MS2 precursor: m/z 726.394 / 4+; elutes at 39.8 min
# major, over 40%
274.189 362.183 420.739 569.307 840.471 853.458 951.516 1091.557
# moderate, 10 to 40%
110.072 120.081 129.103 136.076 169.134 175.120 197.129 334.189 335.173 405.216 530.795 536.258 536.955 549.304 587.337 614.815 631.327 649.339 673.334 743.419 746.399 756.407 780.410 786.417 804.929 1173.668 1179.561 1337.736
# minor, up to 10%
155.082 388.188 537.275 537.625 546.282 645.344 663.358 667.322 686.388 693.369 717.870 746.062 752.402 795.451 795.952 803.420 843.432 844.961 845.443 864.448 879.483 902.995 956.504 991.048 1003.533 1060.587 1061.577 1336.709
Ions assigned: 175.120 = y1, 362.183 = y9³⁺, 663.358 = y12²⁺, 756.407 = y14²⁺, 804.929 = y15²⁺, 536.955 = y15³⁺, 853.458 = y16²⁺, 569.307 = y16³⁺, 902.995 = y17²⁺, 951.516 = y18²⁺, 405.216 = b3, 536.258 = b4, 649.339 = b5, 746.399 = b6, 803.420 = b7, 844.961 = y16-NH3²⁺, 388.188 = b3-NH3, 631.327 = b5-H2O, 155.082 = int PG, 169.134 = int PV-CO, 197.129 = int PV, 549.304 = int PGPTPV, 110.072 = imm. H, 136.076 = imm. Y
Shortlist: {"QYLMIPGPTPVPPSVVAAMSRPMIGHR": "90%"}
Mods: none
Chemical formula: C130H212N36O33S3
Theoretical neutral mass: 2901.5180 Da
Matched intensity: 48%
Bonds covered: 13 of 26
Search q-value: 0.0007
Observed mass: 2901.547 Da
Order taken from the database: Q1-L3, P8-T9, S14-V15, V16-A18, M19-H26

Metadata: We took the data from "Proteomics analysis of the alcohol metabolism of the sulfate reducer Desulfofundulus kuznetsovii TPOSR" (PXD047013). The material is from Desulfofundulus sp. TPOSR. Conditions of this sample: strain: TPOSR (DSM 110707); genome: GCF_011393055.1; material: cells; treatment: lactate (20 mM) as electron donor; time: mid-exponential phase. Enzymatic digestion was performed using trypsin. Spectra from Orbitrap Exploris 480, fragmentation method HCD.